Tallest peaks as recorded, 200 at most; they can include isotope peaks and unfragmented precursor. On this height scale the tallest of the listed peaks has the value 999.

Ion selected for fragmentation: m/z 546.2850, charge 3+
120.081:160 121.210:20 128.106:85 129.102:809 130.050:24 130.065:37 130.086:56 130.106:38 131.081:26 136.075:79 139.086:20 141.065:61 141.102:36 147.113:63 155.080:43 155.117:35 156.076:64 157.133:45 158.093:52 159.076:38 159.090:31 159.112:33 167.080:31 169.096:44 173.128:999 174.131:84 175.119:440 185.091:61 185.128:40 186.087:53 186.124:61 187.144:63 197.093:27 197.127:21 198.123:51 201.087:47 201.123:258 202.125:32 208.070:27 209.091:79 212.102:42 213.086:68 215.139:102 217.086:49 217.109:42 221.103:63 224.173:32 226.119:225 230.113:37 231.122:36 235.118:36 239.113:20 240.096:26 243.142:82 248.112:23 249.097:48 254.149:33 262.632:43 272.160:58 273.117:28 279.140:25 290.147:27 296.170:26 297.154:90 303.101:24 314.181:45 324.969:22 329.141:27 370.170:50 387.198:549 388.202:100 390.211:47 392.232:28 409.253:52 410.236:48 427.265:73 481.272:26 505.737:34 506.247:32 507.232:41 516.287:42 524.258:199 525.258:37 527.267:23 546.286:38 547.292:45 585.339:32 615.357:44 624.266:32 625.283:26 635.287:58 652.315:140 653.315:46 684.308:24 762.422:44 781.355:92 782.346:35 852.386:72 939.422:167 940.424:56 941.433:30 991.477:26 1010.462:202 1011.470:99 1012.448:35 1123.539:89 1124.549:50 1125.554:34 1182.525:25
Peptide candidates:
  SIANKLASAEQHPDR [0.99]
Chemical formula: C68H113N23O24; Calculated monoisotopic mass: 1635.8329 Da; Explained intensity: 58%
Peak annotations: 175.119 y1 | 290.147 y2 | 387.198 y3 | 524.258 y4 | 262.632 y4^2+ | 652.315 y5 | 781.355 y6 | 852.386 y7 | 939.422 y8 | 1010.462 y9 | 505.737 y9^2+ | 1123.539 y10 | 201.123 b2 | 272.160 b3 | 158.093 y1-NH3 | 273.117 y2-NH3 | 370.170 y3-NH3 | 506.247 y4-H2O | 507.232 y4-NH3 | 635.287 y5-NH3 | 254.149 b3-H2O | 173.128 a2 | 546.286 p^3+ | 131.081 AS-CO internal | 141.065 AS-H2O internal | 157.133 IA-CO internal | 159.076 AS internal | 185.091 PD-CO internal | 185.128 IA internal | 186.087 AN internal | 201.087 AE internal | 212.102 ASA-H2O internal | 213.086 PD internal | 230.113 ASA internal | 235.118 HP internal | 314.181 ANK internal | 427.265 IANK internal | 174.131 a2 M+1 | 202.125 b2 M+1 | 388.202 y3 M+1 | 525.258 y4 M+1 | 653.315 y5 M+1 | 940.424 y8 M+1 | 941.433 y8 M+2 | 1011.470 y9 M+1 | 1124.549 y10 M+1 | 1125.554 y10 M+2

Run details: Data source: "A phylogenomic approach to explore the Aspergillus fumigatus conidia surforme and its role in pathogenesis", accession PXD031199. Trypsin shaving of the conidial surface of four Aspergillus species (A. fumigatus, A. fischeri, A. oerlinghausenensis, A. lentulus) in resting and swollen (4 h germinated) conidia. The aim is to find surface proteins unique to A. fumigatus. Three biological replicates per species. Experimental condition: material: conidial surface peptides (trypsin shaving); medium: potato dextrose agar. Cleavage enzyme: trypsin. Instrument for these spectra: Q Exactive HF.